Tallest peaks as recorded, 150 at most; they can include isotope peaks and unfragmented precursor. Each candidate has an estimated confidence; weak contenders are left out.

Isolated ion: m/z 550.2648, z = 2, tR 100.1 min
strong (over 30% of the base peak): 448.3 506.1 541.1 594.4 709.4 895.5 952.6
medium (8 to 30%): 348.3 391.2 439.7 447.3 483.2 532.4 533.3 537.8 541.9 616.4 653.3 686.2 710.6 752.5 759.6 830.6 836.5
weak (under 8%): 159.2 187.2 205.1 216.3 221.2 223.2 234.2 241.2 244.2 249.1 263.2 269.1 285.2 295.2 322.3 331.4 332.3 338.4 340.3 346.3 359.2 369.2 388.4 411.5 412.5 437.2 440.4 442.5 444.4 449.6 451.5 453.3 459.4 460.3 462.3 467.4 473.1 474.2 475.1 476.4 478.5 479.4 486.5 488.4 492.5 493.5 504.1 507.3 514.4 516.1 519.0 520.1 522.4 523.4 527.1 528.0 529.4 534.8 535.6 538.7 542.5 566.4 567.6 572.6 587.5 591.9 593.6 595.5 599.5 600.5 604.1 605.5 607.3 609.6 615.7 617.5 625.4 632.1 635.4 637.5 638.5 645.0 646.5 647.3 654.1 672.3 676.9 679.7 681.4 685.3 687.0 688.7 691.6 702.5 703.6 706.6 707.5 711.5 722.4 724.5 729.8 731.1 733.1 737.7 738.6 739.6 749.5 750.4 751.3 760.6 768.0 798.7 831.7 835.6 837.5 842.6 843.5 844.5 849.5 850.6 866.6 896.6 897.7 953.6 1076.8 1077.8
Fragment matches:
imm(W)	159.2
b2-H2O	187.2
b2	205.1
y2	234.2
y3	348.3
b3	391.2
y4	447.3
y7^2+	448.3
prec-H2O^2+	541.1
y5	594.4
y5 M+1	595.5
b5-H2O	635.4
b5	653.3
y6	709.4
y6 M+1	710.6
b6	752.5
b7	866.6
y7	895.5
y7 M+1	896.6
y8	952.6
Call: FGWDFVNSK, probability 99%
PTMs: none; Precursor mass error: +1.5 ppm; Intensity explained: 43%; Protein's organism: Bacillus subtilis; Observed mass: 1098.515 Da

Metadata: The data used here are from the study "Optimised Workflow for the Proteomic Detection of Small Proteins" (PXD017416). Sample source (organism): Bacillus subtilis subsp. subtilis str. 168. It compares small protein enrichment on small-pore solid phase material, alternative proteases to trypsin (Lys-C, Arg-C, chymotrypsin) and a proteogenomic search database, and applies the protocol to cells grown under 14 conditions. Experimental condition: strain: 168 trp+; material: cells; extract: trypsin digest; method: LTQ Orbitrap Elite, CID. The digest was prepared with trypsin. Fragmentation | CID. Expect fragment mass errors of up to 0.5 m/z.